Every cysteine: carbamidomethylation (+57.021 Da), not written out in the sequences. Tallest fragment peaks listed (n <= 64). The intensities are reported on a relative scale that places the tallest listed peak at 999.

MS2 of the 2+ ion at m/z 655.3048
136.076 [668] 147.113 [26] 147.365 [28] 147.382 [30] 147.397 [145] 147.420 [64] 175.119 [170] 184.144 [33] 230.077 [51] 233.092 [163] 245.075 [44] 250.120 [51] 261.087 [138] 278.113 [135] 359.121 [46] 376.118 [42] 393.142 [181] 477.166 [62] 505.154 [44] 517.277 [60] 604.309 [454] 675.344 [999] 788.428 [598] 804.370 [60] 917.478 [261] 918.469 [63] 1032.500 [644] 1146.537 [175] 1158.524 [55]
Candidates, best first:
  YNDELASLNDR 0.99
Modifications: none; Chemical formula: C54H84N16O22; Theoretical neutral mass: 1308.5946 Da; Precursor mass error: +0.3 ppm; Intensity explained: 87%; Bond coverage: 8 of 10; Species: Trichoplusia ni; Precursor neutral mass: 1308.595 Da; Order not shown by the fragments: L8-D10
Peak identities: y1 +R = 175.119; y4 +LND = 517.277; y5 +S = 604.309; y6 +A = 675.344; y7 +L = 788.428; y8 +E = 917.478; y9 +D = 1032.500; y10 +N = 1146.537; b2 +YN = 278.113; b3 +D = 393.142; b2-NH3 = 261.087; b3-NH3 = 376.118; b4-NH3 = 505.154; a2 = 250.120; internal-ND = 230.077; internal-DE = 245.075; internal-NDE = 359.121; immonium Y = 136.076

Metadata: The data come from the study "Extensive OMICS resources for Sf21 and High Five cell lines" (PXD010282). The study covers Spodoptera frugiperda and Trichoplusia ni. The sample: strain: High Five; material: cells; extract: tryptic peptides, high pH reversed-phase prefractionated; method: MaxQuant Andromeda peak list, HCD FTMS. Proteins were digested with trypsin. Where isotope peaks gave a fragment's charge, it was converted to its singly charged m/z.